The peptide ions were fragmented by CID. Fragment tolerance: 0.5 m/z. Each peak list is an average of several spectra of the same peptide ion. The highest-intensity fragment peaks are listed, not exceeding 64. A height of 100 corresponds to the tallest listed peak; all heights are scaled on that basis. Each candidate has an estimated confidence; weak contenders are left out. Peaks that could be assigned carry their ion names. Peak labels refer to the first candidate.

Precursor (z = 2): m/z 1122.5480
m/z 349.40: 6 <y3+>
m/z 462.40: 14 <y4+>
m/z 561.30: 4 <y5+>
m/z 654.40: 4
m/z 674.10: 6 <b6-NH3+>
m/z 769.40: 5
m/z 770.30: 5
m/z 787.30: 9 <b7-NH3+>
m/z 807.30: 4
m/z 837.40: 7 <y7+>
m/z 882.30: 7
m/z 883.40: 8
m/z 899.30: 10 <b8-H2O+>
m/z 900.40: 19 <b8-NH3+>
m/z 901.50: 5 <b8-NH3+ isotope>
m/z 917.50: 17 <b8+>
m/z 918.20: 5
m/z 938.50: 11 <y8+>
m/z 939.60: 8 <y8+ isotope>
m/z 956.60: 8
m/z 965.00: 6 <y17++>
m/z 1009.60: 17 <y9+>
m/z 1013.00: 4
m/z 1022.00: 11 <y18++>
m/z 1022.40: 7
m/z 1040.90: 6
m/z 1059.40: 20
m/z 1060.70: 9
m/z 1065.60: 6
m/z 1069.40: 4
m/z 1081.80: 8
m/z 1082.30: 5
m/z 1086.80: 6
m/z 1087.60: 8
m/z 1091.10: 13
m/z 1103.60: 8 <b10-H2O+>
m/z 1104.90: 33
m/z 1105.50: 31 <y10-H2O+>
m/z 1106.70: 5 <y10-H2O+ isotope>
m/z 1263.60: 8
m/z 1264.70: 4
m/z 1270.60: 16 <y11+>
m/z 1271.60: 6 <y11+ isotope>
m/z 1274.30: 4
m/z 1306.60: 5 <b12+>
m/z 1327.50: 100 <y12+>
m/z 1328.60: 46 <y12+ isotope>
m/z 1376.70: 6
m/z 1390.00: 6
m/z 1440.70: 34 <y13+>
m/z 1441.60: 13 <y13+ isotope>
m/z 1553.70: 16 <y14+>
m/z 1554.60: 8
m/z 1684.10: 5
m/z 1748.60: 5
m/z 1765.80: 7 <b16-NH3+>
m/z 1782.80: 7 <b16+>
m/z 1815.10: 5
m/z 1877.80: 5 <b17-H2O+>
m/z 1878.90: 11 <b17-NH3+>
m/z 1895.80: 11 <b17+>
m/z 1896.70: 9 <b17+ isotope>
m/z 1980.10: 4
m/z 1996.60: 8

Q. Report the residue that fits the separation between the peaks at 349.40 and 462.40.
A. Between the peaks lies a gap of 113.00, matching leucine or isoleucine (L/I), for which the residue mass is 113.08.

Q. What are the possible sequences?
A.
  DSLNNM(+15.99)LLGFNATM(+15.99)EVLTTK | secure, 99%

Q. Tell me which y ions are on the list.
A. y3, y4, y5, y7, y8, y9, y11, y12, y13, y14, y17 and y18.